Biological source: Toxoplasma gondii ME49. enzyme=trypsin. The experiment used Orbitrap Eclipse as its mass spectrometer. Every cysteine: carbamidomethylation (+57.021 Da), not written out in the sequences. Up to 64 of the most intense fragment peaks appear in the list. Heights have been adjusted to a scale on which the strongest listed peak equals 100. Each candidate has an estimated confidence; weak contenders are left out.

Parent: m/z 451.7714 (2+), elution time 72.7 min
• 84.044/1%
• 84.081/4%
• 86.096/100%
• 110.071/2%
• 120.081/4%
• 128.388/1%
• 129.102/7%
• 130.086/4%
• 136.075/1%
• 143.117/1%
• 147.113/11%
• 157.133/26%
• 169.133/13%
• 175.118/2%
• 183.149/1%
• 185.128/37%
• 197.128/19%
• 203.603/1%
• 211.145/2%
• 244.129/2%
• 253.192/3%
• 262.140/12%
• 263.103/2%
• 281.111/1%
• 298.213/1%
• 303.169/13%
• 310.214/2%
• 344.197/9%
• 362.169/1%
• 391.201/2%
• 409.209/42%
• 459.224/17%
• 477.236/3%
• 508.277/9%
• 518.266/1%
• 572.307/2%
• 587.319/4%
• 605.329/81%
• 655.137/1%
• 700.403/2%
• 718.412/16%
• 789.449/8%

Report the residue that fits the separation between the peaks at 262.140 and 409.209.
Subtraction gives 147.069, which matches the residue mass of phenylalanine (F) (147.068).

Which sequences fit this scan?
LAIPVFDK [99%]

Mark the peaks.
- 147.11: y1
- 262.14: y2
- 409.21: y3
- 508.28: y4
- 605.33: y5
- 303.17: y5++
- 718.41: y6
- 789.45: y7
- 185.13: b2
- 298.21: b3
- 129.10: y1-H2O
- 130.09: y1-NH3
- 244.13: y2-H2O
- 391.20: y3-H2O
- 587.32: y5-H2O
- 700.40: y6-H2O
- 157.13: a2
- 169.13: internal PV-CO
- 183.15: internal IP-CO
- 197.13: internal PV
- 211.15: internal IP
- 263.10: internal FD
- 310.21: internal IPV
- 344.20: internal PVF
- 362.17: internal VFD
- 459.22: internal PVFD
- 84.08: K-NH3 immonium
- 86.10: L/I immonium
- 120.08: F immonium

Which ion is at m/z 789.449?
m/z 789.449 = y7; the last 7 residues (AIPVFDK), charge 1+.